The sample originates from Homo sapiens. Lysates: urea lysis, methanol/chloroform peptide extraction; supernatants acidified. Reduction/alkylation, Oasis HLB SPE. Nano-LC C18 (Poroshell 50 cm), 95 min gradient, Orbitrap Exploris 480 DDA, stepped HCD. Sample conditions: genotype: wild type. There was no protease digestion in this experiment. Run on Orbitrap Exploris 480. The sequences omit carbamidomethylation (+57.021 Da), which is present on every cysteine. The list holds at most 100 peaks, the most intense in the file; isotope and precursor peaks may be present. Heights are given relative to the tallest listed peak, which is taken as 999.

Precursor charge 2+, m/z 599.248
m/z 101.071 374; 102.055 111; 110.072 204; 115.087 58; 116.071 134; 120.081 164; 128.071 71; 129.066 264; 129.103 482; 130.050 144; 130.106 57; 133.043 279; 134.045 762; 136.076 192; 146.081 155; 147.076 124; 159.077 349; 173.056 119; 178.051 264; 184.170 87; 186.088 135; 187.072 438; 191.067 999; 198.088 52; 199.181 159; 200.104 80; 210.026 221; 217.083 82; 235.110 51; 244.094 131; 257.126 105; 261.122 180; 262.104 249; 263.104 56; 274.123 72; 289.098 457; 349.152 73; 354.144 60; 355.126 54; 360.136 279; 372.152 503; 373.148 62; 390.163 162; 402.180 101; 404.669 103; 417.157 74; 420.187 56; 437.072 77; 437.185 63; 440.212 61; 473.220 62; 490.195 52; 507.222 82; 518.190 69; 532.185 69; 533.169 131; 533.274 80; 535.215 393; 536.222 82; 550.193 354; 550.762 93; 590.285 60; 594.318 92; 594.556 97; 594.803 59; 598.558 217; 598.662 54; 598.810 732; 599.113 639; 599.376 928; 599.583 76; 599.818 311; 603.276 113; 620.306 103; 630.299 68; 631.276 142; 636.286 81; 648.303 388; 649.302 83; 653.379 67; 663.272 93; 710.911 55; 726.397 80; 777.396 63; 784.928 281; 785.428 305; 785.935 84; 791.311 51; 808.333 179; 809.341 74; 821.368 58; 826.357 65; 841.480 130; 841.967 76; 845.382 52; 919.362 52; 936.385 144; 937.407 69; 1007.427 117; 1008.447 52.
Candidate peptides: {"DAGQYLCQAGD": 0.99}
Modifications: only the fixed ones; Molecular formula: C48H72N14O20S; Calculated mass: 1196.4768 Da; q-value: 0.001; From protein: Polymeric immunoglobulin receptor (PIGR, P01833); Residues: 214-224; Protein's organism: Homo sapiens; Precursor neutral mass: 1196.481 Da
Annotated peaks: 134.045 (y1+), 191.067 (y2+), 262.104 (y3+), 390.163 (y4+), 550.193 (y5+), 663.272 (y6+), 187.072 (b2+), 244.094 (b3+), 372.152 (b4+), 535.215 (b5+), 648.303 (b6+), 808.333 (b7+), 936.385 (b8+), 1007.427 (b9+), 173.056 (y2-H2O+), 532.185 (y5-H2O+), 533.169 (y5-NH3+), 354.144 (b4-H2O+), 355.126 (b4-NH3+), 518.190 (b5-NH3+), 631.276 (b6-NH3+), 791.311 (b7-NH3+), 919.362 (b8-NH3+), 159.077 (a2+), 507.222 (a5+), 620.306 (a6+), 129.066 (int. AG), 186.088 (int. GQ), 200.104 (int. QA), 257.126 (int. AGQ), 274.123 (int. LC), 289.098 (int. CQ), 349.152 (int. GQY), 360.136 (int. CQA), 402.180 (int. LCQ), 417.157 (int. CQAG), 420.187 (int. AGQY), 437.185 (int. YLC), 473.220 (int. LCQA), 101.071 (imm Q), 133.043 (imm C(cam)), 136.076 (imm Y), 263.104 (y3+ 13C), 536.222 (b5+ 13C), 649.302 (b6+ 13C), 809.341 (b7+ 13C)